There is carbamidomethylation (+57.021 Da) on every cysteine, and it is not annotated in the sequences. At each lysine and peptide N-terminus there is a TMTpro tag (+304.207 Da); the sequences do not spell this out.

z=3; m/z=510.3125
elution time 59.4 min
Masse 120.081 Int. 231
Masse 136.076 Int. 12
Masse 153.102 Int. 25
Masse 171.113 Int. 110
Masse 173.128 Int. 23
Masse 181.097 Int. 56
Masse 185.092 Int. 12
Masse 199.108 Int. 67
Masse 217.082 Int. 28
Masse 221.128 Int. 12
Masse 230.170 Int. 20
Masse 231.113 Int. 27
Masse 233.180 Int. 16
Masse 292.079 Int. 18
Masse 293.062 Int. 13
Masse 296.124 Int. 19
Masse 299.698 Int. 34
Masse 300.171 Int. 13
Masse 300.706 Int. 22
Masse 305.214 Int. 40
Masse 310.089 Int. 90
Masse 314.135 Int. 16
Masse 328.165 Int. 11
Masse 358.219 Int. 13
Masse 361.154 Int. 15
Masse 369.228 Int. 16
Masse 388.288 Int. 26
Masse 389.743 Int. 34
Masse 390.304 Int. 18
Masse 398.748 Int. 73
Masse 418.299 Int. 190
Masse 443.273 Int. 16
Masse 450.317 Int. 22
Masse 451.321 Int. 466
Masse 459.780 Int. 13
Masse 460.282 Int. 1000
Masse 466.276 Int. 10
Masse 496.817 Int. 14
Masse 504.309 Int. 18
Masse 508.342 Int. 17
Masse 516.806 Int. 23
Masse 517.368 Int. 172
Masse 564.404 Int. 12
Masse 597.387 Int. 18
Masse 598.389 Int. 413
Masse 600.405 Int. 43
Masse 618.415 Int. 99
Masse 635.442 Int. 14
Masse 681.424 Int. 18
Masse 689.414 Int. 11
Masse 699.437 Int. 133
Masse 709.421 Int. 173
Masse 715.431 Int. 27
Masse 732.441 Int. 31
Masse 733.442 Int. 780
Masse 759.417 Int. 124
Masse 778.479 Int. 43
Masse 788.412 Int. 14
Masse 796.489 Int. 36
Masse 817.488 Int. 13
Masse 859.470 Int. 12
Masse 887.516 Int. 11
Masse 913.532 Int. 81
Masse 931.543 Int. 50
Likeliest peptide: LVTDPTFK
Estimated confidence: very high, 99%
Precursor error: -0.1 ppm
Cleavages seen: 7 of 7
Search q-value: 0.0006
Protein: Presequence protease, mitochondrial (Pitrm1, Q8K411)
Taxon: Mus musculus
Neutral mass: 1527.916 Da
Explained peaks:
  120.081 imm. F
  171.113 PT-CO internal
  181.097 PT-H2O internal
  199.108 PT internal
  217.082 TD internal
  296.124 TDP-H2O internal
  299.698 y2++
  305.214 whole tag
  314.135 TDP internal
  389.743 y4-H2O++
  390.304 a1
  398.748 y4++
  418.299 b1
  451.321 y1
  504.309 prec-H2O+++
  517.368 b2
  598.389 y2
  600.405 b3-H2O
  618.415 b3
  681.424 y3-H2O
  699.437 y3
  715.431 b4-H2O
  733.442 b4
  778.479 y4-H2O
  796.489 y4
  913.532 b6-H2O
  931.543 b6

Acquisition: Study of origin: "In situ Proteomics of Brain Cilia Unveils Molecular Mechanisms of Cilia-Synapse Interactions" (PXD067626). This sample is of Mus musculus origin. Experimental condition: extract: streptavidin-enriched biotinylated proteins; fraction: fraction 7. Digestion enzyme: trypsin. Fragmentation by HCD.